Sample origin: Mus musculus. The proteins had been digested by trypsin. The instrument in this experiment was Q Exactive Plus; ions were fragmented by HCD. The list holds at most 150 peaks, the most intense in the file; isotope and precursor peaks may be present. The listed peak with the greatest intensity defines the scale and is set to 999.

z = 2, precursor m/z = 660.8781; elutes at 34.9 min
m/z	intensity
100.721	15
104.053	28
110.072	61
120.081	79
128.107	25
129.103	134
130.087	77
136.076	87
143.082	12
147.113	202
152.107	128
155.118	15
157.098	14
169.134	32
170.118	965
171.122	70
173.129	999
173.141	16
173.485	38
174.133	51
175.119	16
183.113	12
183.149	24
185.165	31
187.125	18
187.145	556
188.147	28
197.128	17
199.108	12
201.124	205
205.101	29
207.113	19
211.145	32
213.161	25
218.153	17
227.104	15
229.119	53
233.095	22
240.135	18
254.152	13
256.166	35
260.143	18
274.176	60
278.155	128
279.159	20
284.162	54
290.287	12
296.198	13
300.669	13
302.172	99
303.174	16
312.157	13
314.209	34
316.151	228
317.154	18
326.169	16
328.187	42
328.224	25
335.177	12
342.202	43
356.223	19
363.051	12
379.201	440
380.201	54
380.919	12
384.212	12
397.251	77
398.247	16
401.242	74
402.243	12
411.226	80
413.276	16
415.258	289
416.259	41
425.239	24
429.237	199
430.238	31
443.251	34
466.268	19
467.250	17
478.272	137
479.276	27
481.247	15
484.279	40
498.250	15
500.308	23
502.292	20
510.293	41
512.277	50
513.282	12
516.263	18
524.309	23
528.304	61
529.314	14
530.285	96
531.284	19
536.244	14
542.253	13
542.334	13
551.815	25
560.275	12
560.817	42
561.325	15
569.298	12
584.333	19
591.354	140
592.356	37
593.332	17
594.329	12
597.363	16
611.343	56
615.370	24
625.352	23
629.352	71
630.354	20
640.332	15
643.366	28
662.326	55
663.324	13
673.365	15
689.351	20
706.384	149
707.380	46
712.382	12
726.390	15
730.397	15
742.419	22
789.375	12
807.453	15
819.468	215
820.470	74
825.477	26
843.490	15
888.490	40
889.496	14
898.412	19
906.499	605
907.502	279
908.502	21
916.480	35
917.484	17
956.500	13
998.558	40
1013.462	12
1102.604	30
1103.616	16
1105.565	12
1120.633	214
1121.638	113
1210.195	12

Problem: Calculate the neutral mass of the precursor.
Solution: 1319.742 Da; that is (m/z − 1.00728) times 2.

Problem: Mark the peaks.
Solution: 147.113 = y1 +K | 278.155 = y2 +M | 379.201 = y3 +T | 478.272 = y4 +V | 591.354 = y5 +L | 706.384 = y6 +D | 819.468 = y7 +L | 906.499 = y8 +S | 1120.633 = y9 +K[+86.0368] | 560.817 = y9^2 | 201.124 = b2 +SL | 415.258 = b3 +K[+86.0368] | 502.292 = b4 +S | 615.370 = b5 +L | 730.397 = b6 +D | 843.490 = b7 +L | 129.103 = y1-H2O | 130.087 = y1-NH3 | 260.143 = y2-H2O | 689.351 = y6-NH3 | 888.490 = y8-H2O | 551.815 = y9-H2O^2 | 183.113 = b2-H2O | 397.251 = b3-H2O | 484.279 = b4-H2O | 597.363 = b5-H2O | 712.382 = b6-H2O | 825.477 = b7-H2O | 173.129 = a2 | 185.165 = int. LV-CO | 205.101 = int. TM-CO | 213.161 = int. LV | 229.119 = int. LD | 233.095 = int. TM | 274.176 = int. K[+86.0368]S-CO | 284.162 = int. K[+86.0368]S-H2O | 296.198 = int. LVT-H2O | 302.172 = int. K[+86.0368]S | 314.209 = int. LVT | 316.151 = int. SLD | 328.187 = int. DLV | 328.224 = int. LK[+86.0368] | 342.202 = int. LDL | 429.237 = int. SLDL | 530.285 = int. K[+86.0368]SLD | 104.053 = M immonium | 174.133 = a2 iso1 | 279.159 = y2 iso1 | 303.174 = int. K[+86.0368]S iso1 | 317.154 = int. SLD iso1 | 380.201 = y3 iso1 | 416.259 = b3 iso1 | 430.238 = int. SLDL iso1 | 479.276 = y4 iso1 | 531.284 = int. K[+86.0368]SLD iso1 | 592.356 = y5 iso1 | 820.470 = y7 iso1 | 889.496 = y8-H2O iso1 | 907.502 = y8 iso1 | 908.502 = y8 iso2 | 1121.638 = y9 iso1

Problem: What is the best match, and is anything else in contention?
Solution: SLK[+86.0368]SLDLVTMK
Chance of being right: 0.90
Not ruled out: nothing close

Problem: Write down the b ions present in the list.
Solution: b2, b3, b4, b5, b6 and b7.

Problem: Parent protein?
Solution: Septin-6 (Septin6, Q9R1T4), residues 161 to 171; number of other genes with the same peptide: 2.